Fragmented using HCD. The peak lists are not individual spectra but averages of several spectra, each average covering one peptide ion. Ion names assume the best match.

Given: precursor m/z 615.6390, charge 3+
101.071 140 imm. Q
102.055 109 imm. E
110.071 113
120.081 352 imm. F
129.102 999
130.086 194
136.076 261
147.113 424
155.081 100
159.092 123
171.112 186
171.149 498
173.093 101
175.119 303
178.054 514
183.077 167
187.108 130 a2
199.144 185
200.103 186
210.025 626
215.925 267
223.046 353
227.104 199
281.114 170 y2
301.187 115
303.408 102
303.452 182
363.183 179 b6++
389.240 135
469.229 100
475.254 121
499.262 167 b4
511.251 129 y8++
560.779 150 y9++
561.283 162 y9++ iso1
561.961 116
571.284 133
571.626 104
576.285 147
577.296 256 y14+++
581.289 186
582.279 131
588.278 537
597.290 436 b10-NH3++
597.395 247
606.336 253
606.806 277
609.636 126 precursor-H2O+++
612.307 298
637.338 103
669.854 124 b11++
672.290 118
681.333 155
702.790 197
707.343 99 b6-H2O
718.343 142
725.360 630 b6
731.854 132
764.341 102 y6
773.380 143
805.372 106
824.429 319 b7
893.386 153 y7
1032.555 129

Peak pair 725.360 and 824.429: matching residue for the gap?
The two peaks differ by 99.069; this matches valine (V), residue mass 99.068.

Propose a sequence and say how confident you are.
DVRQPEVKEEKPEFD
Reliability: 99%